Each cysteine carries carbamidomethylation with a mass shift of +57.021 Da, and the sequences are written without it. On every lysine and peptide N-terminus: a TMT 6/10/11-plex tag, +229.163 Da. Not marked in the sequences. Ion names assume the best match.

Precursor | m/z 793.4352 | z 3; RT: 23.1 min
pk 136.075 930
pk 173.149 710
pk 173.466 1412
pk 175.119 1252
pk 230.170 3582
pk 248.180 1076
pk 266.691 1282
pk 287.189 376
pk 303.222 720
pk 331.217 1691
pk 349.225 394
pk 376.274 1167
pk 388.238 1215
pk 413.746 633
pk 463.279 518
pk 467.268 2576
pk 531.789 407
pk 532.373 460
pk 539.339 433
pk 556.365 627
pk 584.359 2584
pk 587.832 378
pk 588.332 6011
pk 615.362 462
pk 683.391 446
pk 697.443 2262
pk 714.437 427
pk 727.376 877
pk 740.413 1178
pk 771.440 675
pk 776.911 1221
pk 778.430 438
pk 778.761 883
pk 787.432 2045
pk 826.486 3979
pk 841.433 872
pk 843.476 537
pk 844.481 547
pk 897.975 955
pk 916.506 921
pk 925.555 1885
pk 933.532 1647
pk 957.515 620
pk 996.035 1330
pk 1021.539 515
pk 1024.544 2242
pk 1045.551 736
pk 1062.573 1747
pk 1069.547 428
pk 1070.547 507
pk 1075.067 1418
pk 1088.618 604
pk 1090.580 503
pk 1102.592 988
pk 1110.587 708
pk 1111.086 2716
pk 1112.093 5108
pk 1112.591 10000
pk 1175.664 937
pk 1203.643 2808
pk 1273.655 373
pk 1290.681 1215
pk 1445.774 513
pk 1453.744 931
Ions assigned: 136.075 immonium Y, 175.119 y1, 230.170 tag ion, 266.691 y2++, 303.222 a1, 331.217 b1, 388.238 b2, 467.268 y6++, 531.789 y7++, 532.373 y2, 556.365 a4, 584.359 b4, 588.332 y8++, 615.362 internal-QEK, 697.443 b5, 727.376 y10++, 776.911 y11++, 787.432 precursor-H2O+++, 826.486 b6, 841.433 y12++, 897.975 y13++, 916.506 y6-NH3, 925.555 b7, 933.532 y6, 996.035 y15++, 1024.544 y16++, 1045.551 y7-NH3, 1062.573 y7, 1088.618 b8, 1102.592 b16++, 1175.664 y8, 1203.643 b9, 1273.655 y9-NH3, 1290.681 y9, 1445.774 b11, 1453.744 y10
Sequence: TGPVIEVYDIEGSQEKR, 99%
PTMs: only the fixed ones
Calculated monoisotopic mass: 2377.2895 Da
Protein match: NAD-specific glutamate dehydrogenase (CTHT_0027020, G0S6V6)
Position in protein: 303-319
Measured neutral mass: 2377.284 Da

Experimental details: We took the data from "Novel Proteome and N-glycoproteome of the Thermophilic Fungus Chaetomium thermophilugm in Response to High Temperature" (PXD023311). The sample under study is from Thermochaetoides thermophila. Conditions of this sample: strain: CGMCC 3.17990; material: mycelium; medium: CCM medium; time: 3 days growth; temperature: 30, 50 and 55 °C mixed in one TMT set; fraction: 11. Proteins were cut into peptides with trypsin. Data were collected with HCD fragmentation on Q Exactive Plus.